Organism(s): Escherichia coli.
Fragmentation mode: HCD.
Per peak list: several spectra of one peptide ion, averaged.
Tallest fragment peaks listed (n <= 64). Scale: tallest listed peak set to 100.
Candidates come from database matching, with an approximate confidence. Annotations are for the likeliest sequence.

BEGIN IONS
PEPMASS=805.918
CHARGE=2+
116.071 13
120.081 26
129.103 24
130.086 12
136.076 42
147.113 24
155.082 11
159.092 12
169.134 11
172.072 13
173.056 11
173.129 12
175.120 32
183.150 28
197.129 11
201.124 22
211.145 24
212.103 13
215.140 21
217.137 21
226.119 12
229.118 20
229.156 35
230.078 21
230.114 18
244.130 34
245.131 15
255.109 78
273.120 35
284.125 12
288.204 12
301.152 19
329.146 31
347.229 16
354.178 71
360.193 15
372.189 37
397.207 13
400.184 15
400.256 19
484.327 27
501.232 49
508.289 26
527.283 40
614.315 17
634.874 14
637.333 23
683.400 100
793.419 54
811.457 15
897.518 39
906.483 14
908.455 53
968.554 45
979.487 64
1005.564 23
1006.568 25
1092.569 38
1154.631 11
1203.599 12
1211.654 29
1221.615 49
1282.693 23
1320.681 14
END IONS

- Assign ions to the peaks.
  y9 = 968.55, y8 = 897.52, a4 = 372.19, y1 = 175.12, b3 = 329.15, y11 = 1211.65, y4 = 484.33, y12 = 1282.69, b2 = 230.08, a3 = 301.15, b4 = 400.18, W immonium = 159.09, y10 = 1154.63, b1 = 173.06

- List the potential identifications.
  - [+43.0058]-EGVAGWAGENLPLVR - secure

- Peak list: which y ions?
  y1, y4, y8, y9, y10, y11 and y12.

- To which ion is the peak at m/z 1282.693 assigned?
  The signal at m/z 1282.693 is annotated y12: the last 12 residues (AGWAGENLPLVR), charge 1+.